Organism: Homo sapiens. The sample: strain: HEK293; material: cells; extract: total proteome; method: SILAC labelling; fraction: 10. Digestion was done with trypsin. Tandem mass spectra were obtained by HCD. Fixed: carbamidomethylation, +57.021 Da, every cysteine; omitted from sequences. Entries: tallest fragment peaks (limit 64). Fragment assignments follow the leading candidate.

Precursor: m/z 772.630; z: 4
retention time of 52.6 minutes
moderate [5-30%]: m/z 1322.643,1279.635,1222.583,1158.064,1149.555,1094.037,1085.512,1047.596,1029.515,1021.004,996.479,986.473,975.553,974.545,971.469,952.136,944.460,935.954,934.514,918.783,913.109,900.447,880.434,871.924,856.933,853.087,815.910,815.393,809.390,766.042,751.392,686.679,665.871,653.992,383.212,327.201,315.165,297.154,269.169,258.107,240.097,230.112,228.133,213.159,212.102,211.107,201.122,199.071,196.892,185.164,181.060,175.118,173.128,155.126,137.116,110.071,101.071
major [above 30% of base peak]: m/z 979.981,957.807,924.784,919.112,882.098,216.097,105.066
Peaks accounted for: 175.118 is y1+ +R | 751.392 is y13++ | 815.910 is y14++ +E | 880.434 is y15++ +E | 944.460 is y16++ +Q | 979.981 is y17++ +A | 1029.515 is y18++ +V | 686.679 is y18+++ | 1094.037 is y19++ +E | 1158.064 is y20++ +Q | 1222.583 is y21++ +E | 815.393 is y21+++ | 853.087 is y22+++ +L | 1322.643 is y23++ +S | 882.098 is y23+++ | 924.784 is y24+++ +Q | 957.807 is y25+++ +V | 216.097 is b2+ +SQ | 315.165 is b3+ +V | 971.469 is b26+++ | 871.924 is y15-NH3++ | 935.954 is y16-NH3++ | 1021.004 is y18-NH3++ | 1149.555 is y20-NH3++ | 199.071 is b2-NH3+ | 297.154 is b3-H2O+ | 173.128 is internal SL-CO | 201.122 is internal SL | 228.133 is internal QV | 230.112 is internal EQ-CO | 240.097 is internal EQ-H2O | 258.107 is internal EQ | 101.071 is immonium Q
Proposed peptide: SQVQSLEQEVAQEEGTSQALREEAQRR via the M+1 peak
Match probability: 90%
Intensity explained: 64% | Cleavages seen: 14 of 26 | Neutral mass: 3086.491 Da (M+1 peak) | Residues the ladder does not order: S1-Q2, G15-R26